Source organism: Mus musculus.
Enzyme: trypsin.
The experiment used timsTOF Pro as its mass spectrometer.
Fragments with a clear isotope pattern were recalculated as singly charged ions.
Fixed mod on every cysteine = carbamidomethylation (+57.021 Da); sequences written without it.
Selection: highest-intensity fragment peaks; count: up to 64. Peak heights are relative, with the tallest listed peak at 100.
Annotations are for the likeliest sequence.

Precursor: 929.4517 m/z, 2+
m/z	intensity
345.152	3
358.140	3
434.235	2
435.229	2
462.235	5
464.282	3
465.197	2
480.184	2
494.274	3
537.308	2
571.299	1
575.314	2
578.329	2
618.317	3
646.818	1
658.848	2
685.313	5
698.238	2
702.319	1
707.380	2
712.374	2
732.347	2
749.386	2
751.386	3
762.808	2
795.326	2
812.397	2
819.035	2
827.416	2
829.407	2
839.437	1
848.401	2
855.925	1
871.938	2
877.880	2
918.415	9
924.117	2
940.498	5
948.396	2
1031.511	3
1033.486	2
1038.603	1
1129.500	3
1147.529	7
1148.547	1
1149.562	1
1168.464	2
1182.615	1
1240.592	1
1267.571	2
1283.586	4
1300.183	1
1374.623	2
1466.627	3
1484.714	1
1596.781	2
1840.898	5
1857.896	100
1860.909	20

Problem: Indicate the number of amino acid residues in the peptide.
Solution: The peptide is 17 residues long.

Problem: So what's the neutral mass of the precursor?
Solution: That works out to 1856.889 Da: (m/z − 1.00728) × 2.

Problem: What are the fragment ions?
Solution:
ion	m/z
precursor	1857.896
y9	918.415
b8	940.498
b4	462.235
b12^2	685.313
y12	1283.586
y11-NH3	1129.500
b3-H2O	345.152
y10	1031.511
b14-NH3	1466.627
y6	618.317
y7	732.347
b5	575.314
b6	712.374
y15^2	812.397
b15	1596.781
b7	827.416
y16^2	855.925
b11	1240.592

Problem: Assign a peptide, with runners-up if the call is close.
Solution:
1. FSQVLHDIGENEGGIDK	99%

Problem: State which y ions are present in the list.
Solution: y6, y7, y9, y10, y12, y15 and y16.

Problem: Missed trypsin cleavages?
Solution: Zero missed sites.

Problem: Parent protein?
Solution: 1,4-alpha-glucan-branching enzyme (Gbe1, Q9D6Y9), residues 52 to 68; the same sequence is also encoded elsewhere (other genes: 2).